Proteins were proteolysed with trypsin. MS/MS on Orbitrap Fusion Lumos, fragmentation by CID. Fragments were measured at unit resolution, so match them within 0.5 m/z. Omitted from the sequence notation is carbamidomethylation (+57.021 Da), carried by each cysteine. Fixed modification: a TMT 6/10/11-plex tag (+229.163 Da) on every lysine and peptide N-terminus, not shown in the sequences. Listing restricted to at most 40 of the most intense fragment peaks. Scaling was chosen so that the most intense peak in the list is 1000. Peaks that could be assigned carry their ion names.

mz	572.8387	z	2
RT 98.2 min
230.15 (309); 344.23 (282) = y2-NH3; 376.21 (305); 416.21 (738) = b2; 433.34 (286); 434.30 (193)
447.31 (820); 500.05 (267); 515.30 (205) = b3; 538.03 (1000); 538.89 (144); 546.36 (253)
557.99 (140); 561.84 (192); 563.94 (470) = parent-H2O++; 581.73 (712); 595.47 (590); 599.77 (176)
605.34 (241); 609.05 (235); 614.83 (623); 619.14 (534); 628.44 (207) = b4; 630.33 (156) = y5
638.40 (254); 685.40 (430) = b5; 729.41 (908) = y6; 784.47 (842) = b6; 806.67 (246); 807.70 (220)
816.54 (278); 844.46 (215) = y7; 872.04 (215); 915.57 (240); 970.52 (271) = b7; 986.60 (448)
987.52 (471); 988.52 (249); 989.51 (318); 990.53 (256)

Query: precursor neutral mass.
The m/z less the proton mass (1.00728), all multiplied by 2, is 1143.663 Da.

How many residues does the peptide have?
8 residues long.

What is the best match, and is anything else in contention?
ADVLGVWR
Certainty: 99%

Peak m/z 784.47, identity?
m/z 784.47: b6, the first 6 residues (ADVLGV), charge 1+.